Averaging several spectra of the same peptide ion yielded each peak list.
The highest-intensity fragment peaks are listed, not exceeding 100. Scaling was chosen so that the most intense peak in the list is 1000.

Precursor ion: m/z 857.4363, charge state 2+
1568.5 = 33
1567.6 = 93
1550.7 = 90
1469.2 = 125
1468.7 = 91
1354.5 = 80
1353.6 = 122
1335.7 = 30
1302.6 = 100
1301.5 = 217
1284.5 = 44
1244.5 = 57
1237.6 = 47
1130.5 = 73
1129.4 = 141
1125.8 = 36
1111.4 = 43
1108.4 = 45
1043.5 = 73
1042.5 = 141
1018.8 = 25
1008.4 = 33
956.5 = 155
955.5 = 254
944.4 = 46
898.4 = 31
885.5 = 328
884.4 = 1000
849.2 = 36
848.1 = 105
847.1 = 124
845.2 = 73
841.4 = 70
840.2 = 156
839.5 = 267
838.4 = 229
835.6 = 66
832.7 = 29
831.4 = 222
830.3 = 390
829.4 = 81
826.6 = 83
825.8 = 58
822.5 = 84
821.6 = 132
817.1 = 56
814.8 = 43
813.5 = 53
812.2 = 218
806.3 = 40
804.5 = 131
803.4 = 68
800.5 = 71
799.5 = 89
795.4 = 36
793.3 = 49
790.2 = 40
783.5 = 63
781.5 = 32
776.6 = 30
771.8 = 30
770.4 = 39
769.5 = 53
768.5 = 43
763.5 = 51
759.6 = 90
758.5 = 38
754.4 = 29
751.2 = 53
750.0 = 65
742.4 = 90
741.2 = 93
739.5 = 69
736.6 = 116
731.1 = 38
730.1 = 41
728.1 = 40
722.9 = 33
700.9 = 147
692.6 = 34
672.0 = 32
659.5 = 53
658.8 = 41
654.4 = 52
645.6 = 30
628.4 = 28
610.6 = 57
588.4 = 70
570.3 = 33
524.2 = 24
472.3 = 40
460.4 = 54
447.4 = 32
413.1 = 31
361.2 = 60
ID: IEAVGDSSAPQAQVDVK, near certain, 99%
Modified residues: none
Chemical formula: C72H120N20O28
Monoisotopic mass: 1712.8581 Da
Intensity explained: 54%
Cleavages seen: 13 of 16
Protein match: RNA polymerase II-associated protein 3 (Rpap3, Q68FQ7)
Position in protein: 492-508
Ion assignments:
m/z 361.2: y3
m/z 413.1: b4
m/z 460.4: y4
m/z 570.3: y5-H2O
m/z 588.4: y5
m/z 700.9: y14(2+)
m/z 736.6: y15(2+)
m/z 741.2: b8-H2O
m/z 812.2: b9-H2O
m/z 830.3: b9
m/z 831.4: b9 iso1
m/z 884.4: y8
m/z 885.5: y8 iso1
m/z 955.5: y9
m/z 956.5: y9 iso1
m/z 1042.5: y10
m/z 1043.5: y10 iso1
m/z 1108.4: b12-H2O
m/z 1111.4: y11-H2O
m/z 1129.4: y11
m/z 1130.5: y11 iso1
m/z 1237.6: b13-NH3
m/z 1244.5: y12
m/z 1284.5: y13-NH3
m/z 1301.5: y13
m/z 1302.6: y13 iso1
m/z 1335.7: b14-H2O
m/z 1353.6: b14
m/z 1354.5: b14 iso1
m/z 1468.7: b15
m/z 1550.7: b16-NH3
m/z 1567.6: b16
m/z 1568.5: b16 iso1

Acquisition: The analysed material came from Rattus norvegicus. Precursors were fragmented using CID. Fragment tolerance: 0.5 m/z.